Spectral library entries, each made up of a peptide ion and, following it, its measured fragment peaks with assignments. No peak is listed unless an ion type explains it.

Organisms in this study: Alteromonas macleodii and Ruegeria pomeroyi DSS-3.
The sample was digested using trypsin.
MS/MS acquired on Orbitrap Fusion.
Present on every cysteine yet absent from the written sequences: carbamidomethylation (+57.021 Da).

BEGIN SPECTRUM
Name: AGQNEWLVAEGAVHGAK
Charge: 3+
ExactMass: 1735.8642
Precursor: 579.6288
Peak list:
mz: 839.436, y: 100.0, annotation: y9+
mz: 639.357, y: 70.7, annotation: y7+
mz: 412.230, y: 68.7, annotation: y4+
mz: 159.092, y: 58.2, annotation: imm. W
mz: 938.506, y: 51.7, annotation: y10+
mz: 768.401, y: 47.9, annotation: y8+
mz: 275.171, y: 30.0, annotation: y3+
mz: 430.171, y: 28.1, annotation: int NEW
mz: 511.299, y: 18.0, annotation: y5+
mz: 782.347, y: 17.9, annotation: b7-NH3+
mz: 1051.590, y: 15.5, annotation: y11+
mz: 799.372, y: 15.3, annotation: b7+
mz: 375.698, y: 15.3, annotation: y8-H2O++
mz: 365.192, y: 14.3, annotation: int GAVH
mz: 750.392, y: 13.9, annotation: y8-H2O+
mz: 266.123, y: 13.4, annotation: int HGA
END SPECTRUM
Confidence in the match: secure

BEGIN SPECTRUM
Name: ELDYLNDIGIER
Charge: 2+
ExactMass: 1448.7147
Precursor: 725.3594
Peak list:
mz: 816.421, y: 100.0, annotation: y7+
mz: 587.350, y: 93.9, annotation: y5+
mz: 215.139, y: 86.4, annotation: a2+
mz: 929.502, y: 63.9, annotation: y8+
mz: 175.119, y: 58.8, annotation: y1+
mz: 474.266, y: 52.7, annotation: y4+
mz: 1207.592, y: 43.8, annotation: y10+
mz: 340.150, y: 41.4, annotation: b3-H2O+
mz: 225.123, y: 40.3, annotation: b2-H2O+
mz: 1092.565, y: 34.8, annotation: y9+
mz: 251.102, y: 31.2, annotation: int DY-CO
mz: 702.381, y: 24.8, annotation: y6+
mz: 358.161, y: 24.0, annotation: b3+
mz: 279.097, y: 19.2, annotation: int DY
mz: 304.162, y: 18.9, annotation: y2+
mz: 243.130, y: 17.4, annotation: b2+
mz: 799.389, y: 15.9, annotation: y7-NH3+
mz: 201.123, y: 15.4, annotation: int LD-CO
mz: 503.212, y: 14.2, annotation: b4-H2O+
mz: 228.134, y: 13.1, annotation: int LN
mz: 229.118, y: 13.0, annotation: int LD
mz: 171.112, y: 12.2, annotation: int IG
mz: 158.092, y: 10.5, annotation: y1-NH3+
mz: 417.245, y: 9.6, annotation: y3+
mz: 287.135, y: 8.9, annotation: y2-NH3+
mz: 392.182, y: 8.8, annotation: int LDY
END SPECTRUM
Confidence in the match: probable

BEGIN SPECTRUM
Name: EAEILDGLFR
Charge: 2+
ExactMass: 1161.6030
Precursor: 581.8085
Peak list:
mz: 720.402, y: 100.0, annotation: y6+
mz: 492.292, y: 87.7, annotation: y4+
mz: 607.319, y: 74.9, annotation: y5+
mz: 183.076, y: 35.9, annotation: b2-H2O+
mz: 833.487, y: 33.8, annotation: y7+
mz: 201.087, y: 32.7, annotation: b2+
mz: 173.092, y: 32.1, annotation: a2+
mz: 312.119, y: 30.3, annotation: b3-H2O+
mz: 330.129, y: 29.3, annotation: b3+
mz: 175.119, y: 26.0, annotation: y1+
mz: 962.531, y: 19.0, annotation: y8+
mz: 215.139, y: 14.2, annotation: int EI-CO
mz: 305.160, y: 14.0, annotation: y2-NH3+
mz: 322.187, y: 11.9, annotation: y2+
mz: 286.139, y: 11.0, annotation: int LDG
mz: 243.133, y: 10.1, annotation: int EI
mz: 425.201, y: 8.4, annotation: b4-H2O+
mz: 158.092, y: 5.9, annotation: y1-NH3+
mz: 229.118, y: 5.8, annotation: int LD
mz: 199.180, y: 5.6, annotation: int IL-CO
mz: 201.123, y: 4.8, annotation: int LD-CO
mz: 590.298, y: 4.0, annotation: y5-NH3+
mz: 227.175, y: 3.6, annotation: int IL
mz: 944.516, y: 3.6, annotation: y8-H2O+
mz: 314.172, y: 3.5, annotation: int AEI
mz: 435.271, y: 3.4, annotation: y3+
mz: 703.379, y: 3.3, annotation: y6-NH3+
mz: 443.212, y: 3.3, annotation: b4+
mz: 475.267, y: 3.1, annotation: y4-NH3+
mz: 1033.576, y: 2.6, annotation: y9+
mz: 589.308, y: 2.4, annotation: y5-H2O+
mz: 171.112, y: 2.1, annotation: int GL
mz: 225.123, y: 2.1, annotation: int EI-H2O
mz: 415.219, y: 2.0, annotation: a4+
END SPECTRUM
Confidence in the match: secure

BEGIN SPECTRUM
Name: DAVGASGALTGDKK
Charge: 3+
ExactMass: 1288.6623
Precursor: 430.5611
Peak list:
mz: 159.076, y: 100.0, annotation: a2+
mz: 187.071, y: 63.3, annotation: b2+
mz: 548.303, y: 49.0, annotation: y5+
mz: 275.207, y: 43.3, annotation: y2+
mz: 876.477, y: 34.6, annotation: y9+
mz: 789.445, y: 30.6, annotation: y8+
mz: 216.098, y: 26.9, annotation: int GAS
mz: 438.743, y: 23.0, annotation: y9++
mz: 447.256, y: 22.3, annotation: y4+
mz: 502.772, y: 20.6, annotation: y11++
mz: 157.097, y: 18.7, annotation: int VG
mz: 732.426, y: 15.0, annotation: y7+
mz: 1004.535, y: 12.6, annotation: y11+
mz: 643.377, y: 9.7, annotation: y6-H2O+
mz: 198.087, y: 9.4, annotation: int GAS-H2O
mz: 474.261, y: 8.0, annotation: y10++
mz: 157.133, y: 7.2, annotation: int AL-CO
mz: 185.128, y: 7.0, annotation: int AL
mz: 402.198, y: 6.8, annotation: int TGDK
mz: 244.128, y: 6.7, annotation: int DK
mz: 228.134, y: 6.6, annotation: int AVG
mz: 493.766, y: 6.5, annotation: y11-H2O++
mz: 395.226, y: 6.4, annotation: y8++
mz: 257.197, y: 6.2, annotation: y2-H2O+
mz: 387.187, y: 5.3, annotation: int LTGD
mz: 258.145, y: 5.3, annotation: a3+
mz: 552.305, y: 5.2, annotation: y12++
mz: 286.140, y: 5.2, annotation: b3+
mz: 273.119, y: 5.1, annotation: int GASG
mz: 947.514, y: 5.0, annotation: y10+
mz: 530.292, y: 4.8, annotation: y5-H2O+
mz: 274.102, y: 4.7, annotation: int TGD
END SPECTRUM
Confidence in the match: secure